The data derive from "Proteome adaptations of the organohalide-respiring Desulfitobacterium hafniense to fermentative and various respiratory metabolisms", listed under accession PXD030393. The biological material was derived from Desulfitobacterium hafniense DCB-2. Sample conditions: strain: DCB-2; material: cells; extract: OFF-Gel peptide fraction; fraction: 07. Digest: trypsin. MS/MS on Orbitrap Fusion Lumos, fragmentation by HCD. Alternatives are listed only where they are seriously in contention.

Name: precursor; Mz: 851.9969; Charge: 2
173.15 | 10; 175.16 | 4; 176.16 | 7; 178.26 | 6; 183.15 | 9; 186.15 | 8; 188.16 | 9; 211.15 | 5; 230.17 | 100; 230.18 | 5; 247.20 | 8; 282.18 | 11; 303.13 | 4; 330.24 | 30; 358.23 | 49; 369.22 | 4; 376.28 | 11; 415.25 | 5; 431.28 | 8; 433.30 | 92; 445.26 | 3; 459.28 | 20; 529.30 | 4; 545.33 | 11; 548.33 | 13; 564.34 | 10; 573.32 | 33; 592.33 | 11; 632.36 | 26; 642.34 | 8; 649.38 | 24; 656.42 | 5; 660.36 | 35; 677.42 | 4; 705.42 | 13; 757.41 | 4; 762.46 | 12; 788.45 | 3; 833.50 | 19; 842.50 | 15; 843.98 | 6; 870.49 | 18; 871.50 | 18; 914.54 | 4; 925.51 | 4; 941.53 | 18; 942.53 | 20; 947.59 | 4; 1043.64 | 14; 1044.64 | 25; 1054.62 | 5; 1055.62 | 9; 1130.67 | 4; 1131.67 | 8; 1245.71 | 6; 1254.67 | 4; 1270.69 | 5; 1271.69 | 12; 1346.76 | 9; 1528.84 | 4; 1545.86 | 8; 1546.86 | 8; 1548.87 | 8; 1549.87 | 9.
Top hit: [TMT6plex]-QTNSPIALTDGK[TMT6plex] (99%)
PTMs: a TMT 6/10/11-plex tag on the N-terminus and a TMT 6/10/11-plex tag on K12; Elemental formula: C68[13C]8H129N17[15N]2O24; Theoretical neutral mass: 1701.9667 Da; Share of listed intensity explained: 73%; Backbone bonds with an ion: 11 of 11; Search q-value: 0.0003; Source protein: Putative cell wall binding repeat 2-containing protein (Dhaf_4483, B8FWI6); Location: 257-268; Termini: one end was not made by the enzyme
Fragment annotation: int(PI-CO) = 183.15, int(PI) = 211.15, intact tag = 230.17, int(PIA) = 282.18, int(TNS) = 303.13, a1 = 330.24, b1 = 358.23, int(SPIA) = 369.22, y1 = 376.28, a2 = 431.28, y2 = 433.30, b2 = 459.28, a3 = 545.33, y3 = 548.33, b3 = 573.32, a4 = 632.36, b4-H2O = 642.34, y4 = 649.38, b4 = 660.36, b5 = 757.41, y5 = 762.46, y6 = 833.50, a6 = 842.50, b6 = 870.49, b6 M+1 = 871.50, b7 = 941.53, b7 M+1 = 942.53, y8 = 1043.64, b8 = 1054.62, y9 = 1130.67, b10 = 1270.69